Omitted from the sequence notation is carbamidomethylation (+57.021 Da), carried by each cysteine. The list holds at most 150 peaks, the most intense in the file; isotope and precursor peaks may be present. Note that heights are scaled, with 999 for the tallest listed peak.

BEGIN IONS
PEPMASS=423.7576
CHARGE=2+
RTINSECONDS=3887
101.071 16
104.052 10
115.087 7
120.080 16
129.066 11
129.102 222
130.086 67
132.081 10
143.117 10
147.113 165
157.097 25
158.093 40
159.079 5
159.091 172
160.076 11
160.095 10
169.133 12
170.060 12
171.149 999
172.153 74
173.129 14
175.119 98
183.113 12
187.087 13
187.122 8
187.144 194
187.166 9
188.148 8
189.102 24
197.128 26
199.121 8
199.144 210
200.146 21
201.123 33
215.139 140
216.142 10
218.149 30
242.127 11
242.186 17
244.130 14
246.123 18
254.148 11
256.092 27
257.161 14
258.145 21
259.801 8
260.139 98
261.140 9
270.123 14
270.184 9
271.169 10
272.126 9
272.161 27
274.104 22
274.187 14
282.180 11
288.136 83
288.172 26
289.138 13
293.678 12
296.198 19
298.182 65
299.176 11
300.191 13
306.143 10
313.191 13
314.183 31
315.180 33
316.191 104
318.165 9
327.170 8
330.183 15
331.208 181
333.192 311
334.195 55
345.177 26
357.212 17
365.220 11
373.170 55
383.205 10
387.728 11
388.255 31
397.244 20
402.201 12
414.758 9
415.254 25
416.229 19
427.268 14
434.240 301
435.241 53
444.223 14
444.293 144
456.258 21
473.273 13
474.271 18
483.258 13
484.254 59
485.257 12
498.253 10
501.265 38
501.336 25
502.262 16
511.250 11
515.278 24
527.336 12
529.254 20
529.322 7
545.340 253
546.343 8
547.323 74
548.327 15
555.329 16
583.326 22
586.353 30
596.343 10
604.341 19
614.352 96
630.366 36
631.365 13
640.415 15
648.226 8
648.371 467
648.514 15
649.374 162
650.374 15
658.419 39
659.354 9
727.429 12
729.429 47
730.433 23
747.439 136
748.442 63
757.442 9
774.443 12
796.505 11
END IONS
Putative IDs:
1. VVTLTWK (99%)
Elemental formula: C41H67N9O10
Calculated monoisotopic mass: 845.5011 Da
Mass error: -0.5 ppm
Intensity explained: 66%
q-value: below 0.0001
Precursor neutral mass: 845.501 Da
Residues the ladder does not order: none
Fragment matches: y1-H2O 129.10, y1-NH3 130.09, y1 147.11, imm W 159.09, imm W+i 160.10, a2 171.15, a2+i 172.15, internal-VT-CO 173.13, internal-VT-H2O 183.11, internal-TL-CO 187.14, internal-TL-CO+i 188.15, internal-TL-H2O 197.13, b2 199.14, b2+i 200.15, internal-VT 201.12, internal-TL 215.14, internal-TL+i 216.14, internal-TW-CO 260.14, internal-TW-CO+i 261.14, internal-TW-H2O 270.12, b3-H2O 282.18, internal-TW 288.14, internal-TW+i 289.14, b3 300.19, y2-H2O 315.18, y2 333.19, y2+i 334.20, y6-H2O²⁺ 365.22, internal-VTLT 415.25, y3-H2O 416.23, y3 434.24, y3+i 435.24, internal-TLTW 502.26, y4 547.32, y4+i 548.33, y5-H2O 630.37, y5-H2O+i 631.37, y5 648.37, y5+i 649.37, y5+2i 650.37, y6-H2O 729.43, y6-H2O+i 730.43, y6 747.44, y6+i 748.44
Further peaks fit a co-eluting peptide: IKDTGVITLGVR/3 at m/z 424.59, with y1 175.12, b2 242.19, y2 274.19, y3 331.21, b3 357.21, y4 444.29, b5 515.28, y5 545.34, b6 614.35, b7 727.43

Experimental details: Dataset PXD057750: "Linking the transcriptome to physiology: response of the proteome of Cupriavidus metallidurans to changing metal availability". This one is from Cupriavidus metallidurans CH34. Recorded for this sample: medium: Tris-buffered mineral salt medium with sodium gluconate. Digestion protease: trypsin. Recorded with HCD fragmentation (instrument: Orbitrap Exploris 480).